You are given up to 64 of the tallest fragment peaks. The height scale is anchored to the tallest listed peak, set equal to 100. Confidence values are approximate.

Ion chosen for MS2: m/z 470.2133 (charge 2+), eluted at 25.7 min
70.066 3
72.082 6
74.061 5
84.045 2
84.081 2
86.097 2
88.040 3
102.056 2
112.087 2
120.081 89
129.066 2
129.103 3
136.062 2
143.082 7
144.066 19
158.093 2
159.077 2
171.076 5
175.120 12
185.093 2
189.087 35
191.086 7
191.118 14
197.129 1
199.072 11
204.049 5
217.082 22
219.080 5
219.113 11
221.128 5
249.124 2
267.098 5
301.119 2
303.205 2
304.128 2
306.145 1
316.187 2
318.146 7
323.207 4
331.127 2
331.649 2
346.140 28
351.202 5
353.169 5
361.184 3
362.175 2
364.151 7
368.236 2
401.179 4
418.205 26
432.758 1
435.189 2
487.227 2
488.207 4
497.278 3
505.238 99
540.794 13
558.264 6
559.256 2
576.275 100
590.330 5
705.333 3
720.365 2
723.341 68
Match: DTFASGGER (99%)
PTMs: none | Calculated monoisotopic mass: 938.4094 Da | Mass error: +2.8 ppm | Explained intensity: 82% | Protein's organism: Homo sapiens | Stretches of unproven order: D1-T2, G7-E8
Annotation:
- 74.061: imm. T
- 84.045: imm. E-H2O
- 88.040: a1
- 102.056: imm. E
- 112.087: imm. R-NH3
- 120.081: imm. F
- 158.093: y1-NH3
- 159.077: internal AS
- 175.120: y1
- 189.087: a2
- 191.118: internal FA-CO
- 199.072: b2-H2O
- 217.082: b2
- 219.113: internal FA
- 221.128: internal TF-CO
- 249.124: internal TF
- 306.145: internal FAS
- 331.127: internal SGGE
- 346.140: b3-H2O
- 353.169: y7-H2O²⁺
- 361.184: y3
- 362.175: y7²⁺
- 364.151: b3
- 401.179: y4-NH3
- 418.205: y4
- 435.189: b4
- 487.227: y5-H2O
- 488.207: y5-NH3
- 505.238: y5
- 558.264: y6-H2O
- 576.275: y6
- 705.333: y7-H2O
- 723.341: y7

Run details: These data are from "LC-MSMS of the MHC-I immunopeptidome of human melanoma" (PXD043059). The origin of the sample is Homo sapiens. The sample: extract: MHC class I immunoprecipitated peptides. Protease digestion: not performed. Which instrument? orbitrap.